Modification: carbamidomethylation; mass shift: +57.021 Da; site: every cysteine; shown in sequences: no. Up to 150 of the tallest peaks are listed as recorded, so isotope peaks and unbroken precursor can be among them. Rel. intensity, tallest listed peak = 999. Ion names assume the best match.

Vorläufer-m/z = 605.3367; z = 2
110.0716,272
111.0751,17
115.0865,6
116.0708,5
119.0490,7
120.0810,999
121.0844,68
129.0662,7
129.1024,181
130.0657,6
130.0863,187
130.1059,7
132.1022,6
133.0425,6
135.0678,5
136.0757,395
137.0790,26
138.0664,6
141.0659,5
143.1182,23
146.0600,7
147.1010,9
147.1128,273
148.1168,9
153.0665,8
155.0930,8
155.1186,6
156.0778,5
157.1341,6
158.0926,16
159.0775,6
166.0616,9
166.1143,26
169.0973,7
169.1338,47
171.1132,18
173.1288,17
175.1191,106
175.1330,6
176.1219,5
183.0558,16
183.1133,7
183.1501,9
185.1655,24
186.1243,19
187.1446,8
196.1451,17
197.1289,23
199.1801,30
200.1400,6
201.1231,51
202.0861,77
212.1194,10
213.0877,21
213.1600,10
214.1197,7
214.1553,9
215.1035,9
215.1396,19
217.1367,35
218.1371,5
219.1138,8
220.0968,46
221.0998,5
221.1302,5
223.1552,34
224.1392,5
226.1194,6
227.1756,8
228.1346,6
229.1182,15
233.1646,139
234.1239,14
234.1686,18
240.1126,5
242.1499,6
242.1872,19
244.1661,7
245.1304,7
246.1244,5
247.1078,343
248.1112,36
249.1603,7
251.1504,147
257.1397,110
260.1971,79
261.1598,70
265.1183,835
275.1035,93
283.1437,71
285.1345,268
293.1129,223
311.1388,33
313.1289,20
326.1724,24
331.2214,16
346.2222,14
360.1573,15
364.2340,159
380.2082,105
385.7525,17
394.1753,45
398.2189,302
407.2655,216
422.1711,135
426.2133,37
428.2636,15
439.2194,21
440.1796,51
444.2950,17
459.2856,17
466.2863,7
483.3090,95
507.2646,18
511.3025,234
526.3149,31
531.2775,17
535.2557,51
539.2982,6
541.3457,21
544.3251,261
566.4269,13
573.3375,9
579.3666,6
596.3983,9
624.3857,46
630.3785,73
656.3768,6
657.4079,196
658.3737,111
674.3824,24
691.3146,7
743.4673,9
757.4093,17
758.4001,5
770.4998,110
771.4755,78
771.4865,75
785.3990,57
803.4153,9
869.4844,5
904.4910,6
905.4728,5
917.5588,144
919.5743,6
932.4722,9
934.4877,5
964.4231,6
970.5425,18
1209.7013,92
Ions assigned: 147.1128 y_1 +K, 260.1971 y_2 +L, 407.2655 y_3 +F, 544.3251 y_4 +H, 657.4079 y_5 +L, 770.4998 y_6 +L, 385.7525 y_6²⁺, 917.5588 y_7 +F, 459.2856 y_7²⁺, 293.1129 b_2 +EY, 440.1796 b_3 +F, 803.4153 b_6 +LLH, 129.1024 y_1-H2O, 130.0863 y_1-NH3, 242.1872 y_2-H2O, 526.3149 y_4-H2O, 275.1035 b_2-H2O, 422.1711 b_3-H2O, 535.2557 b_4-H2O, 785.3990 b_6-H2O, 932.4722 b_7-H2O, 265.1183 a_2, 199.1801 internal-LL-CO, 223.1552 internal-LH-CO, 227.1756 internal-LL, 233.1646 internal-FL-CO, 251.1504 internal-LH, 257.1397 internal-HF-CO, 261.1598 internal-FL, 283.1437 internal-YF-CO, 285.1345 internal-HF, 311.1388 internal-YF, 364.2340 internal-LLH, 398.2189 internal-LHF, 511.3025 internal-FLLH, 110.0716 imm(H), 120.0810 imm(F), 136.0757 imm(Y), 111.0751 imm(H) isotope, 121.0844 imm(F) isotope, 130.1059 y_1-H2O isotope, 137.0790 imm(Y) isotope, 148.1168 y_1 isotope, 234.1686 internal-FL-CO isotope
Ranked matches:
1) EYFLLHFLK (99%)
Mods: none
Formula: C62H88N12O13
Monoisotopic mass: 1208.6594 Da
Mass error: -0.4 ppm
Matched intensity: 73%
Bond coverage: 7 of 8
Measured neutral mass: 1208.659 Da

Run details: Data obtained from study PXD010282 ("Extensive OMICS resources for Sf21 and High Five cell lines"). Species in the dataset: Spodoptera frugiperda and Trichoplusia ni. The sample: strain: Sf21; material: cells; extract: tryptic peptides, high pH reversed-phase prefractionated; method: MaxQuant Andromeda peak list, HCD FTMS. Protease used: trypsin. Multiply charged fragments may be listed at their singly charged m/z, since the data were charge-deconvoluted.